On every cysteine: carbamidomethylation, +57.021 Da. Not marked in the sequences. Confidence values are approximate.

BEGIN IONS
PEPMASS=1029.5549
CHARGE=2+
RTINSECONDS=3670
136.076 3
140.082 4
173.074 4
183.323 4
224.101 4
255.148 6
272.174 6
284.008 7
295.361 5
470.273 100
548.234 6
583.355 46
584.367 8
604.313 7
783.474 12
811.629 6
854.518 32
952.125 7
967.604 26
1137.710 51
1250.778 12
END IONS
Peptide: GYMNNDLIGLIASLIPTPR, 90%
Modifications: none; Chemical formula: C92H152N24O27S; Precursor error: -1.3 ppm; Intensity explained: 82%; Order taken from the database: G1-L7, G9-L10, S13-L14, P16-T17, P18-R19
Fragment annotation:
470.273,y_4
1137.710,y_11
583.355,y_5
854.518,y_8
967.604,y_9
1250.778,y_12
783.474,y_7
272.174,y_2
255.148,y_2-NH3
136.076,imm(Y)

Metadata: Sample organism: Homo sapiens. Frag. method: HCD.